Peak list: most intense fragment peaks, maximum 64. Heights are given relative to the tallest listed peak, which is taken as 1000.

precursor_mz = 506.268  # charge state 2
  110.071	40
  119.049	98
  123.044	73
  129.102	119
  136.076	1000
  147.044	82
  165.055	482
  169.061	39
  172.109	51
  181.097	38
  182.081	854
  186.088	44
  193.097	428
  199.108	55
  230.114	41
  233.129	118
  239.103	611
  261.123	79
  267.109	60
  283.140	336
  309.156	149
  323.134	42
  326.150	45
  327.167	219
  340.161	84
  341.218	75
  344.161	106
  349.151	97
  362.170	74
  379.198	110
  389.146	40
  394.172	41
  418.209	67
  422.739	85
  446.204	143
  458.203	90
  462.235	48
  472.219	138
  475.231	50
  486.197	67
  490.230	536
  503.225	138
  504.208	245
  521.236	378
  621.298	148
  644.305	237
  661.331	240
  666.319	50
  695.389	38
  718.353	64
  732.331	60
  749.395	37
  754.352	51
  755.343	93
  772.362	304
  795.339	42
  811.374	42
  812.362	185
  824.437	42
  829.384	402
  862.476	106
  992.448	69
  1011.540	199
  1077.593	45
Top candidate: HESPAVKLM
Conf.: uncertain
Fragment ions: 110.071 imm(H) | 267.109 b2 | 326.150 a3 | 422.739 b8-H2O++ | 621.298 b6 | 749.395 b7 | 862.476 b8
Likely co-fragmented peptide: YPTQPGQGY, 2+, precursor 505.73. Ions: 182.081 y1 | 239.103 y2 | 261.123 b2 | 362.170 b3 | 490.230 b4 | 521.236 y5 | 644.305 b6 | 772.362 b7 | 829.384 b8

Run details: The biological source of the sample is Homo sapiens. Conditions of this sample: material: primary tumor tissue (sigmoid colon); clinical group: colon adenocarcinoma; extract: HLA class I peptides (W6/32 immunoprecipitation). The analysis was done without digesting the sample with a protease. Instrument = Orbitrap Ascend.